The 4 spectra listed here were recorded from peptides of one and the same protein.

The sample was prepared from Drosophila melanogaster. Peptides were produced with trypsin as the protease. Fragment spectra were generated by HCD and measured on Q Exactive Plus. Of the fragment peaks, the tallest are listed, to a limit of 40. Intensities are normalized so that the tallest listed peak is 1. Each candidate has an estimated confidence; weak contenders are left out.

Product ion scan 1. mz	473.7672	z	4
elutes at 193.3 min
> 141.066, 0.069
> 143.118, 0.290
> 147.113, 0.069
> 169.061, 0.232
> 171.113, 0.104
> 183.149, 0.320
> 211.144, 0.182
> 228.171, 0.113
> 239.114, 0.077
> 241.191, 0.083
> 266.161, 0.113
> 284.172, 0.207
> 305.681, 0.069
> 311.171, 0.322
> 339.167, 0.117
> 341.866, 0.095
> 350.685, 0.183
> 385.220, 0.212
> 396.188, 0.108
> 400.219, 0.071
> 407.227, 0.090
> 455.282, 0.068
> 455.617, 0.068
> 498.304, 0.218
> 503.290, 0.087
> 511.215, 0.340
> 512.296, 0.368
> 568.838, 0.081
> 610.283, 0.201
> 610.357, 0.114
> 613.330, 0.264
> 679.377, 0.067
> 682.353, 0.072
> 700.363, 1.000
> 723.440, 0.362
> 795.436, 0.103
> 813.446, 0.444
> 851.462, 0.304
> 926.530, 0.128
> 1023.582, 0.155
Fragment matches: 147.11 (y1); 284.17 (y2); 385.22 (y3); 498.30 (y4); 613.33 (y5); 700.36 (y6); 350.69 (y6^2); 813.45 (y7); 407.23 (y7^2); 926.53 (y8); 1023.58 (y9); 512.30 (y9^2); 341.87 (y9^3); 568.84 (y10^2); 455.28 (y12^3); 266.16 (y2-18); 682.35 (y6-18); 795.44 (y7-18); 503.29 (y9-18^2); 169.06 (b2-18); 339.17 (b4-18); 396.19 (b5-18); 511.22 (b6-18); 610.28 (b7-18); 851.46 (b9-18); 143.12 (int. GL-28); 171.11 (int. GL); 183.15 (int. IP-28); 211.14 (int. IP); 228.17 (int. VK); 239.11 (int. TH); 400.22 (int. GDVK); 455.62 (y12^3 M+1)
Candidate: EGGLGDVKIPLLSDLTHK (99%)

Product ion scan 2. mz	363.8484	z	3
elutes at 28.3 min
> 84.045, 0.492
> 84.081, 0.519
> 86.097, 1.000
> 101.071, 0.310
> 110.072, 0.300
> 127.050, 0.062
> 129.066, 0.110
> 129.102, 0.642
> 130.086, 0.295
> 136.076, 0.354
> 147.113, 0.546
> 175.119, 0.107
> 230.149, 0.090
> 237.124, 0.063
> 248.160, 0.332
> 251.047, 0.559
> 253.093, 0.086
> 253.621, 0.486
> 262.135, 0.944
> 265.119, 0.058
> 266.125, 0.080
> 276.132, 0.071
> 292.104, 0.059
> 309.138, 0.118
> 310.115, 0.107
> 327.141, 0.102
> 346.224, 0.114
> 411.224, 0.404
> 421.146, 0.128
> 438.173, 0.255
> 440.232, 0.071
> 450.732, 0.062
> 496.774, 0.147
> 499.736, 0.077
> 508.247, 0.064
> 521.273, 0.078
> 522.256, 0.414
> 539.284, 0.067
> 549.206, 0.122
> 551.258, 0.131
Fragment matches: 147.11 (y1); 248.16 (y2); 411.22 (y3); 539.28 (y4); 310.12 (b3); 438.17 (b4); 551.26 (b5); 276.13 (b5^2); 129.10 (y1-18); 130.09 (y1-17); 230.15 (y2-18); 521.27 (y4-18); 522.26 (y4-17); 450.73 (y7-17^2); 508.25 (y8-17^2); 292.10 (b3-18); 421.15 (b4-17); 237.12 (int. YT-28); 253.09 (int. DH); 265.12 (int. YT); 266.13 (int. HQ); 84.05 (immonium Q-17); 84.08 (immonium K-17); 86.10 (immonium L/I); 101.07 (immonium Q); 110.07 (immonium H); 136.08 (immonium Y)
Candidate: GDHQLQYTK (99%)

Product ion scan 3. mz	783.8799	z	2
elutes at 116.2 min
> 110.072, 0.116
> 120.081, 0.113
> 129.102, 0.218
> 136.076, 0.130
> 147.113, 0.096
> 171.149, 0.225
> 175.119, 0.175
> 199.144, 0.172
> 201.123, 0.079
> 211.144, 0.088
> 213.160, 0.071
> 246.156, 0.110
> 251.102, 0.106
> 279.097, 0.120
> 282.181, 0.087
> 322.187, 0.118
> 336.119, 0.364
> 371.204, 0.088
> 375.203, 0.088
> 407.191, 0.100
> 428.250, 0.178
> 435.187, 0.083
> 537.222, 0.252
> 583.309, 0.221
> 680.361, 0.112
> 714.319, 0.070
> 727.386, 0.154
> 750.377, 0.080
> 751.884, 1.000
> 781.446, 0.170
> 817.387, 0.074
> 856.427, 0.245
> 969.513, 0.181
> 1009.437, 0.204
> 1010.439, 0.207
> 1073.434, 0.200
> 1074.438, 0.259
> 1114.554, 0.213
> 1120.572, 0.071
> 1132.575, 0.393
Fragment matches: 175.12 (y1); 727.39 (y7); 856.43 (y8); 969.51 (y9); 1132.58 (y10); 279.10 (b2); 336.12 (b3); 435.19 (b4); 251.10 (a2); 407.19 (a4); 322.19 (int. HAL); 110.07 (immonium H); 136.08 (immonium Y)
Candidate: DYGVYLESSGHALR (99%)

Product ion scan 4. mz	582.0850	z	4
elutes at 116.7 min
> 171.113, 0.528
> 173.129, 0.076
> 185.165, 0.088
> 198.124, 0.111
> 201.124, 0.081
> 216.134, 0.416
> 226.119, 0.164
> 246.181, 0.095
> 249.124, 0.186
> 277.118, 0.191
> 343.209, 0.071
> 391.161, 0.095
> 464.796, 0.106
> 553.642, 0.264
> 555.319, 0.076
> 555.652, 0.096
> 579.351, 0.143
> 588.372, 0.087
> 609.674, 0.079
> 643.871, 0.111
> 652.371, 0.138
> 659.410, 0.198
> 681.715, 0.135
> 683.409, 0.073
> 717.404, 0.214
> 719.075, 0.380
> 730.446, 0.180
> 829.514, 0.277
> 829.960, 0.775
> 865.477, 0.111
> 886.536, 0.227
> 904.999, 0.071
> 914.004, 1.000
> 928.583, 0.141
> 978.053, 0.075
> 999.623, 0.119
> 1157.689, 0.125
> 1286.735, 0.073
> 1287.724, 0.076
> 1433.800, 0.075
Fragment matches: 246.18 (y2); 730.45 (y6); 829.51 (y7); 928.58 (y8); 464.80 (y8^2); 999.62 (y9); 1157.69 (y11); 579.35 (y11^2); 1286.74 (y12); 643.87 (y12^2); 1433.80 (y13); 717.40 (y13^2); 829.96 (y15^2); 553.64 (y15^3); 865.48 (y16^2); 914.00 (y17^2); 609.67 (y17^3); 978.05 (y18^2); 652.37 (y18^3); 719.08 (y20^3); 171.11 (b2); 905.00 (y17-18^2); 173.13 (int. IS-28); 198.12 (int. PQ-28); 201.12 (int. IS); 216.13 (int. SK); 226.12 (int. PQ); 249.12 (int. FE-28); 277.12 (int. FE)
Candidate: AVISKPAPQFEGTAVVNKEIVK (99%)

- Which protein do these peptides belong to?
  thioredoxin-dependent peroxiredoxin (Prx4, Q9V3Q4).

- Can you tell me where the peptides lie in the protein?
  GDHQLQYTK (41-49), AVISKPAPQFEGTAVVNKEIVK (50-71), EGGLGDVKIPLLSDLTHK (137-154), DYGVYLESSGHALR (158-171).

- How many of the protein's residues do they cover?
  They cover 63 of 242 residues (26%).